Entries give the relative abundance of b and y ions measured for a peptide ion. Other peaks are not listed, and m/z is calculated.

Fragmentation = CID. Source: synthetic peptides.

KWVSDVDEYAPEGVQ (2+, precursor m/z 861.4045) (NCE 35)
[246.1448, 1] [y2]
[303.1663, 2] [y3]
[315.1815, 1] [b2]
[414.2500, 2] [b3]
[432.2089, 1] [y4]
[480.2271, 1] [b8²⁺]
[501.2820, 2] [b4]
[529.2617, 16] [y5]
[597.2773, 1] [b10²⁺]
[600.2988, 9] [y6]
[616.3090, 4] [b5]
[710.3250, 7] [b12²⁺]
[715.3774, 27] [b6]
[738.8357, 5] [b13²⁺]
[763.3621, 6] [y7]
[788.3699, 100] [b14²⁺]
[830.4043, 28] [b7]
[892.4047, 4] [y8]
[959.4469, 4] [b8]
[1007.4316, 3] [y9]
[1106.5000, 3] [y10]
[1122.5103, 13] [b9]
[1193.5474, 27] [b10]
[1221.5270, 3] [y11]
[1290.6001, 1] [b11]
[1308.5590, 3] [y12]
[1407.6274, 2] [y13]
[1419.6427, 1] [b12]
[1476.6642, 2] [b13]
[1575.7325, 9] [b14]
[1593.7068, 2] [y14]

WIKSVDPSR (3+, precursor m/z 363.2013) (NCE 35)
[175.1190, 24] [y1]
[180.1055, 50] [y3²⁺]
[237.6190, 21] [y4²⁺]
[258.1525, 1] [b4²⁺]
[262.1510, 17] [y2]
[287.1532, 2] [y5²⁺]
[300.1707, 20] [b2]
[307.6867, 8] [b5²⁺]
[330.6692, 7] [y6²⁺]
[359.2037, 96] [y3]
[365.2001, 1] [b6²⁺]
[394.7167, 100] [y7²⁺]
[413.7265, 3] [b7²⁺]
[428.2656, 2] [b3]
[451.2587, 92] [y8²⁺]
[457.2425, 6] [b8²⁺]
[474.2307, 25] [y4]
[515.2977, 4] [b4]
[573.2991, 1] [y5]
[614.3661, 7] [b5]
[660.3311, 15] [y6]
[729.3930, 10] [b6]
[788.4261, 1] [y7]
[826.4457, 1] [b7]

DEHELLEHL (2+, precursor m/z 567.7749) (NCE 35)
[245.0768, 2] [b2]
[256.0928, 1] [b4²⁺]
[256.1474, 1] [y4²⁺]
[269.1608, 18] [y2]
[369.1768, 1] [b6²⁺]
[377.2107, 1] [y6²⁺]
[382.1357, 11] [b3]
[398.2034, 8] [y3]
[433.6982, 1] [b7²⁺]
[445.7402, 100] [y7²⁺]
[502.2276, 74] [b8²⁺]
[510.2614, 18] [y8²⁺]
[511.1783, 96] [b4]
[511.2875, 96] [y4]
[624.2624, 35] [b5]
[624.3715, 35] [y5]
[737.3464, 11] [b6]
[753.4141, 24] [y6]
[866.3890, 24] [b7]
[890.4730, 6] [y7]
[1003.4479, 3] [b8]
[1019.5156, 1] [y8]

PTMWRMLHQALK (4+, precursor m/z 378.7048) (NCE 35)
[147.1128, 19] [y1]
[166.1206, 2] [y3²⁺]
[199.1077, 11] [b2]
[199.4553, 11] [y5³⁺]
[230.1499, 13] [y4²⁺]
[237.1500, 1] [y6³⁺]
[260.1969, 10] [y2]
[298.6794, 8] [y5²⁺]
[330.1482, 2] [b3]
[331.2340, 29] [y3]
[336.6679, 5] [b5²⁺]
[355.2214, 4] [y6²⁺]
[394.5284, 2] [b9³⁺]
[394.8903, 100] [y9³⁺]
[402.1882, 6] [b6²⁺]
[418.2075, 34] [b10³⁺]
[420.7416, 6] [y7²⁺]
[459.2926, 66] [y4]
[498.7922, 8] [y8²⁺]
[516.2275, 1] [b4]
[527.2597, 59] [b8²⁺]
[591.8318, 97] [y9²⁺]
[596.3515, 9] [y5]
[626.8076, 52] [b10²⁺]
[657.3521, 10] [y10²⁺]
[672.3286, 2] [b5]
[683.3495, 1] [b11²⁺]
[709.4355, 1] [y6]
[803.3691, 2] [b6]
[840.4760, 1] [y7]
[916.4532, 8] [b7]
[1053.5121, 1] [b8]
[1252.6078, 1] [b10]

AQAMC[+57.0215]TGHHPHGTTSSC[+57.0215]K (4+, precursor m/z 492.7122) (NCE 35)
[147.1128, 1] [y1]
[200.1030, 5] [b2]
[241.1074, 1] [y4²⁺]
[271.1401, 1] [b3]
[291.6312, 1] [y5²⁺]
[307.1435, 1] [y2]
[364.4885, 1] [b10³⁺]
[370.6658, 1] [y7²⁺]
[371.1698, 1] [y10³⁺]
[394.1755, 1] [y3]
[402.1806, 1] [b4]
[410.1748, 1] [b11³⁺]
[429.1733, 1] [b8²⁺]
[429.1819, 1] [b12³⁺]
[435.8633, 1] [y12³⁺]
[439.1953, 1] [y8²⁺]
[462.8645, 1] [b13³⁺]
[469.5458, 1] [y13³⁺]
[481.2075, 1] [y4]
[497.7027, 1] [b9²⁺]
[522.8894, 2] [y14³⁺]
[554.5684, 1] [b16³⁺]
[556.2511, 1] [y10²⁺]
[562.2112, 1] [b5]
[566.5696, 10] [y15³⁺]
[582.2552, 1] [y5]
[590.2486, 100] [y16³⁺]
[607.9120, 1] [b17³⁺]
[614.7585, 1] [b11²⁺]
[624.7806, 1] [y11²⁺]
[632.9348, 2] [y17³⁺]
[643.2693, 1] [b12²⁺]
[653.2913, 1] [y12²⁺]
[683.3029, 1] [y6]
[693.7932, 1] [b13²⁺]
[703.8151, 1] [y13²⁺]
[740.3243, 1] [y7]
[783.8304, 1] [y14²⁺]
[849.3507, 1] [y15²⁺]
[857.3393, 1] [b8]
[877.3832, 1] [y8]
[974.4360, 1] [y9]
[1111.4949, 1] [y10]

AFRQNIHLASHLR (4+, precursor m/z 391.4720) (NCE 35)
[142.4255, 1] [y3³⁺]
[144.6051, 1] [y2²⁺]
[171.4362, 2] [y4³⁺]
[175.1190, 13] [y1]
[188.1106, 1] [b3²⁺]
[195.1152, 1] [y5³⁺]
[213.1346, 9] [y3²⁺]
[219.1128, 4] [b2]
[252.1399, 4] [b4²⁺]
[256.6506, 10] [y4²⁺]
[278.4962, 31] [y7³⁺]
[288.2030, 50] [y2]
[292.1692, 16] [y5²⁺]
[309.1613, 7] [b5²⁺]
[316.1909, 14] [y8³⁺]
[348.7112, 37] [y6²⁺]
[351.1980, 1] [b9³⁺]
[354.2052, 3] [y9³⁺]
[365.7034, 9] [b6²⁺]
[375.2139, 7] [b3]
[380.2087, 7] [b10³⁺]
[396.8914, 1] [y10³⁺]
[417.2407, 100] [y7²⁺]
[425.2619, 20] [y3]
[425.8950, 20] [b11³⁺]
[434.2328, 24] [b7²⁺]
[448.9251, 25] [y11³⁺]
[473.7827, 6] [y8²⁺]
[490.7749, 15] [b8²⁺]
[497.9479, 36] [y12³⁺]
[503.2725, 5] [b4]
[512.2939, 22] [y4]
[526.2934, 13] [b9²⁺]
[530.8041, 6] [y9²⁺]
[569.8094, 11] [b10²⁺]
[583.3311, 38] [y5]
[617.3154, 29] [b5]
[638.3389, 3] [b11²⁺]
[696.4152, 14] [y6]
[730.3995, 11] [b6]
[833.4741, 1] [y7]
[867.4584, 1] [b7]
[946.5581, 1] [y8]
[980.5425, 1] [b8]
[1051.5796, 1] [b9]

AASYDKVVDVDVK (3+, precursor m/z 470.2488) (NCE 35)
[143.0815, 3] [b2]
[147.1128, 1] [y1]
[181.1077, 1] [y3²⁺]
[230.1135, 1] [b3]
[246.1812, 17] [y2]
[288.1554, 1] [y5²⁺]
[318.6530, 1] [b6²⁺]
[337.6896, 5] [y6²⁺]
[361.2082, 1] [y3]
[368.1872, 2] [b7²⁺]
[387.2238, 1] [y7²⁺]
[393.1768, 1] [b4]
[417.7214, 5] [b8²⁺]
[451.2713, 1] [y8²⁺]
[460.2766, 3] [y4]
[475.2349, 1] [b9²⁺]
[508.7848, 5] [y9²⁺]
[524.7691, 1] [b10²⁺]
[575.3035, 12] [y5]
[582.2826, 6] [b11²⁺]
[590.3164, 8] [y10²⁺]
[631.8168, 1] [b12²⁺]
[633.8325, 100] [y11²⁺]
[636.2988, 1] [b6]
[669.3510, 4] [y12²⁺]
[674.3719, 5] [y6]
[735.3672, 4] [b7]
[773.4404, 1] [y7]
[834.4356, 1] [b8]
[901.5353, 1] [y8]
[949.4625, 1] [b9]
[1016.5623, 1] [y9]

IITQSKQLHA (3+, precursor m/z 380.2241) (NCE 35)
[114.0606, 1] [y2²⁺]
[170.6026, 1] [y3²⁺]
[227.1139, 8] [y2]
[227.1754, 8] [b2]
[234.6319, 1] [y4²⁺]
[298.6794, 1] [y5²⁺]
[328.2231, 1] [b3]
[336.2080, 1] [b6²⁺]
[340.1979, 1] [y3]
[400.2372, 1] [b7²⁺]
[406.2247, 1] [y7²⁺]
[456.2816, 1] [b4]
[456.7485, 100] [y8²⁺]
[456.7793, 100] [b8²⁺]
[468.2565, 1] [y4]
[513.2905, 28] [y9²⁺]
[525.3087, 2] [b9²⁺]
[543.3137, 1] [b5]
[596.3515, 1] [y5]
[671.4086, 1] [b6]
[683.3835, 1] [y6]
[799.4672, 1] [b7]
[811.4421, 1] [y7]
[912.4897, 1] [y8]
[912.5513, 1] [b8]

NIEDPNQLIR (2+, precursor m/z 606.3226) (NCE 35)
[175.1190, 1] [y1]
[228.1343, 29] [b2]
[288.2030, 7] [y2]
[322.1979, 1] [y5²⁺]
[357.1768, 16] [b3]
[370.7243, 3] [y6²⁺]
[401.2871, 7] [y3]
[428.2378, 1] [y7²⁺]
[472.2038, 19] [b4]
[492.7591, 9] [y8²⁺]
[529.3456, 2] [y4]
[549.3011, 6] [y9²⁺]
[569.2566, 2] [b5]
[643.3886, 2] [y5]
[683.2995, 1] [b6]
[740.4413, 41] [y6]
[811.3581, 4] [b7]
[855.4683, 51] [y7]
[924.4421, 6] [b8]
[984.5109, 100] [y8]
[1037.5262, 6] [b9]
[1097.5950, 1] [y9]

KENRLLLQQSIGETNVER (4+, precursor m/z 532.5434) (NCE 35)
[152.5844, 1] [y2²⁺]
[175.1190, 8] [y1]
[202.1186, 1] [y3²⁺]
[214.4625, 1] [b5³⁺]
[252.1572, 1] [b6³⁺]
[258.1448, 1] [b2]
[259.1401, 3] [y4²⁺]
[304.1616, 20] [y2]
[309.6639, 15] [y5²⁺]
[321.1901, 1] [b5²⁺]
[372.1878, 1] [b3]
[374.1852, 3] [y6²⁺]
[375.2242, 5] [b9³⁺]
[377.7321, 2] [b6²⁺]
[402.6960, 12] [y7²⁺]
[403.2299, 28] [y3]
[404.2349, 38] [b10³⁺]
[434.2742, 4] [b7²⁺]
[441.9296, 26] [b11³⁺]
[459.2380, 6] [y8²⁺]
[460.9368, 22] [b12³⁺]
[498.3035, 12] [b8²⁺]
[503.9510, 30] [b13³⁺]
[517.2729, 38] [y4]
[528.2889, 1] [b4]
[537.6335, 4] [b14³⁺]
[562.3328, 12] [b9²⁺]
[566.7833, 4] [y10²⁺]
[575.6478, 16] [b15³⁺]
[585.9952, 2] [y15³⁺]
[605.8488, 93] [b10²⁺]
[608.6707, 32] [b16³⁺]
[618.3206, 24] [y5]
[630.8126, 4] [y11²⁺]
[641.3729, 2] [b5]
[651.6848, 15] [b17³⁺]
[662.3908, 100] [b11²⁺]
[687.3546, 1] [y12²⁺]
[690.9016, 34] [b12²⁺]
[747.3632, 11] [y6]
[754.4570, 3] [b6]
[755.4229, 45] [b13²⁺]
[800.4387, 1] [y14²⁺]
[804.3846, 37] [y7]
[862.9681, 14] [b15²⁺]
[867.5411, 1] [b7]
[878.4892, 1] [y15²⁺]
[912.5023, 1] [b16²⁺]
[917.4687, 2] [y8]
[935.5107, 1] [y16²⁺]
[977.0236, 1] [b17²⁺]
[995.5997, 1] [b8]
[1004.5007, 1] [y9]
[1210.6902, 1] [b10]

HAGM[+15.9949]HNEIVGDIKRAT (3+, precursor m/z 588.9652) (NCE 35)
[191.1026, 1] [y2]
[207.0837, 1] [b4²⁺]
[209.1033, 16] [b2]
[238.1530, 1] [y4²⁺]
[266.1248, 1] [b3]
[275.6132, 2] [b5²⁺]
[294.6950, 14] [y5²⁺]
[332.6346, 18] [b6²⁺]
[347.2037, 7] [y3]
[352.2085, 4] [y6²⁺]
[380.7192, 11] [y7²⁺]
[397.1559, 100] [b7²⁺]
[413.1602, 6] [b4]
[430.2534, 20] [y8²⁺]
[453.6980, 57] [b8²⁺]
[475.2987, 18] [y4]
[486.7955, 17] [y9²⁺]
[503.2322, 37] [b9²⁺]
[531.7429, 14] [b10²⁺]
[550.2191, 12] [b5]
[551.3168, 6] [y10²⁺]
[608.3383, 5] [y11²⁺]
[645.7984, 6] [b12²⁺]
[664.2620, 3] [b6]
[676.8677, 8] [y12²⁺]
[703.4097, 14] [y6]
[750.3854, 6] [y13²⁺]
[760.4312, 75] [y7]
[778.8961, 85] [y14²⁺]
[787.8964, 1] [b14²⁺]
[793.3046, 10] [b7]
[814.4147, 37] [y15²⁺]
[823.4150, 6] [b15²⁺]
[859.4996, 57] [y8]
[906.3887, 9] [b8]
[972.5837, 12] [y9]
[1005.4571, 5] [b9]
[1062.4785, 1] [b10]
[1101.6262, 3] [y10]
[1177.5055, 2] [b11]
[1215.6692, 1] [y11]
[1290.5896, 1] [b12]
[1352.7281, 1] [y12]

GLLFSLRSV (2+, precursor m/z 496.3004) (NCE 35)
[171.1128, 8] [b2]
[205.1183, 23] [y2]
[281.1714, 1] [y5²⁺]
[284.1969, 46] [b3]
[354.7056, 1] [y6²⁺]
[361.2194, 28] [y3]
[394.2449, 8] [b7²⁺]
[411.2476, 85] [y7²⁺]
[431.2653, 35] [b4]
[437.7609, 13] [b8²⁺]
[474.3035, 36] [y4]
[518.2973, 17] [b5]
[561.3355, 82] [y5]
[631.3813, 13] [b6]
[708.4039, 100] [y6]
[787.4825, 50] [b7]
[821.4880, 23] [y7]
[874.5145, 12] [b8]